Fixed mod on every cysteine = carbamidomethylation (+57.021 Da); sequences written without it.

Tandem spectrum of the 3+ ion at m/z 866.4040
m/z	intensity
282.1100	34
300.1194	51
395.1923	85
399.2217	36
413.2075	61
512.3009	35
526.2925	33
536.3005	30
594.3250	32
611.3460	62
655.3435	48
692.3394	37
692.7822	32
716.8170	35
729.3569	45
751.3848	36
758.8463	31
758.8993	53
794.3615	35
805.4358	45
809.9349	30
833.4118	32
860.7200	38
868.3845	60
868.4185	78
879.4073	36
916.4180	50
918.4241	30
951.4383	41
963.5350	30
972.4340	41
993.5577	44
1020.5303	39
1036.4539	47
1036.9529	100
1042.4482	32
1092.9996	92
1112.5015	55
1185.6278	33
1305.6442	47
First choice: DPSLLQDYGRDPQYADASIDAMR
Probability: 0.90
Mass error: +1.5 ppm
Cleavages seen: 6 of 22
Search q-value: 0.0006
Measured neutral mass: 2596.190 Da
Matched peaks:
| m/z | ion |
|---|---|
| 692.34 | y6+ |
| 1112.50 | y10+ |
| 972.43 | y17++ |
| 1036.45 | y18++ |
| 1093.00 | y19++ |
| 300.12 | b3+ |
| 413.21 | b4+ |
| 526.29 | b5+ |
| 282.11 | b3-H2O+ |
| 395.19 | b4-H2O+ |
| 860.72 | prec-NH3+++ |
| 1036.95 | y18++ isotope |

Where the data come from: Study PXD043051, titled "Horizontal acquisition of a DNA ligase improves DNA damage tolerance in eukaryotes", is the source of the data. Sample origin: Adineta vaga. The sample: material: whole animal soluble protein extract. The digest was prepared with trypsin. The data come from timsTOF Pro.